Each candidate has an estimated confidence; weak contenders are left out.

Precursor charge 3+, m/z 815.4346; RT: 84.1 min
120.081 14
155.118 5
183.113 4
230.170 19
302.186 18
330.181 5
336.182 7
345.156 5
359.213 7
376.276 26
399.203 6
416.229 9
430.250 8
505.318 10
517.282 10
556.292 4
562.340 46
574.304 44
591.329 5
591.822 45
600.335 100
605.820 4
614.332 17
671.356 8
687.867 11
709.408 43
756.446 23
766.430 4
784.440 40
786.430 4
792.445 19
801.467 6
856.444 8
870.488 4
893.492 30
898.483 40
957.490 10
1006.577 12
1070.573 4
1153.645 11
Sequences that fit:
#1 (tmt)-EASGPINFT(-h2o)VFLTM(ox)FGEK(tmt) [high, 85%]
#2 other [very low, 15%]
Modifications: a TMT 6/10/11-plex tag on the N-terminus, dehydration on T9, oxidation on M14 and a TMT 6/10/11-plex tag on K18 | Elemental formula: C108[13C]8H176N22[15N]2O31S | Monoisotopic mass: 2443.2863 Da | Precursor error: -1.8 ppm | Bond coverage: 14 of 17 | Measured neutral mass: 2443.282 Da
Explained peaks:
* 120.081 = Imm-F
* 155.118 = internal T(-h2o)V-CO
* 183.113 = internal T(-h2o)V
* 230.170 = whole tag
* 330.181 = internal FT(-h2o)V
* 345.156 = internal NFT(-h2o)
* 359.213 = b1
* 376.276 = y1
* 430.250 = b2
* 505.318 = y2
* 517.282 = b3
* 556.292 = b4-H2O
* 562.340 = y3
* 574.304 = b4
* 671.356 = b5
* 709.408 = y4
* 756.446 = a6
* 766.430 = b6-H2O
* 784.440 = b6
* 792.445 = y5-CH4SO
* 856.444 = y5
* 870.488 = a7
* 893.492 = y6-CH4SO
* 898.483 = b7
* 957.490 = y6
* 1006.577 = y7-CH4SO
* 1070.573 = y7
* 1153.645 = y8-CH4SO

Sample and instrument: The sample was sourced from Mus musculus. Sample conditions: strain: C57BL/6J; material: quadriceps muscle; extract: TiO2 phosphopeptide enrichment (acetyl-lysine flow-through); sex: male; mixed groups: young, aged, aged + Corylin, pooled reference. The digest was prepared with trypsin. Spectrometer: Orbitrap Fusion Lumos.